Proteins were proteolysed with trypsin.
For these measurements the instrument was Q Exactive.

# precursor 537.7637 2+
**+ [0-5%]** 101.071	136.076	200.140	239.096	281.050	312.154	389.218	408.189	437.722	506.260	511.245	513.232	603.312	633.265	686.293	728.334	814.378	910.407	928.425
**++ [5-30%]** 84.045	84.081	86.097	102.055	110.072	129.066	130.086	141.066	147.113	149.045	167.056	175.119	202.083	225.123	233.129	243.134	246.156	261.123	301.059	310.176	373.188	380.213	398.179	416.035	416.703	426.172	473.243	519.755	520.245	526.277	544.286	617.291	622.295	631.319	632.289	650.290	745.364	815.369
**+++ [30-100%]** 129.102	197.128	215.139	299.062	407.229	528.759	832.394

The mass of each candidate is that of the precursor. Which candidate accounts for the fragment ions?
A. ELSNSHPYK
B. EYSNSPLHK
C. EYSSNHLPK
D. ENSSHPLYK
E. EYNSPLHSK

A fits best.

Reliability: very strong, 99%
Peaks accounted for:
147.113	y1
310.176	y2
407.229	y3
544.286	y4
631.319	y5
745.364	y6
373.188	y6++
832.394	y7
416.703	y7++
473.243	y8++
243.134	b2
928.425	b8
129.102	y1-H2O
130.086	y1-NH3
389.218	y3-H2O
526.277	y4-H2O
728.334	y6-NH3
814.378	y7-H2O
815.369	y7-NH3
408.189	y7-NH3++
225.123	b2-H2O
312.154	b3-H2O
513.232	b5-H2O
650.290	b6-H2O
910.407	b8-H2O
102.055	a1
215.139	a2
528.759	parent-H2O++
202.083	SN internal
233.129	PY-CO internal
261.123	PY internal
426.172	SNSH internal
84.045	immonium E-H2O
84.081	immonium K-NH3
86.097	immonium L/I
110.072	immonium H
136.076	immonium Y